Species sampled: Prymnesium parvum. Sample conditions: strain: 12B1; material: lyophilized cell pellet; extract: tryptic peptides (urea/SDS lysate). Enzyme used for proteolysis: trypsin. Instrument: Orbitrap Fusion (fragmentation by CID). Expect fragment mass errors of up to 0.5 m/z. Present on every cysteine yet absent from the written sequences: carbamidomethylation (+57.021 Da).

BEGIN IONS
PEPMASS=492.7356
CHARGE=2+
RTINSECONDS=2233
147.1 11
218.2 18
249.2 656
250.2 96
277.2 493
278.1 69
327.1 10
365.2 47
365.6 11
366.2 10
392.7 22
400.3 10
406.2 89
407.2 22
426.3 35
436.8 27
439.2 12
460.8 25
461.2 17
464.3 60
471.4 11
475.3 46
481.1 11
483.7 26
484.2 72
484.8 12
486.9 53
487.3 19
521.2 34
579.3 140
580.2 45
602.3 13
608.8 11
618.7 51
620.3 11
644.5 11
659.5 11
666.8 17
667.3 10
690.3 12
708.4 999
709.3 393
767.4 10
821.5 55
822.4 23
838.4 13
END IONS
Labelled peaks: 218.2 [y_2 +AK], 365.2 [y_3 +M(ox)], 464.3 [y_4 +V], 579.3 [y_5 +D], 708.4 [y_6 +E], 821.5 [y_7 +L], 277.2 [b_2 +YL], 406.2 [b_3 +E], 521.2 [b_4 +D], 767.4 [b_6 +VM(ox)], 249.2 [a_2], 483.7 [p-H2O²⁺], 407.2 [b_3 isotope], 580.2 [y_5 isotope], 709.3 [y_6 isotope], 822.4 [y_7 isotope]
Proposed peptide: YLEDVM(ox)AK (99%)
Mods: oxidation on M6; Monoisotopic mass: 983.4634 Da; Share of listed intensity explained: 81%; Neutral mass: 983.457 Da; Residues whose order the peaks leave open: A7-K8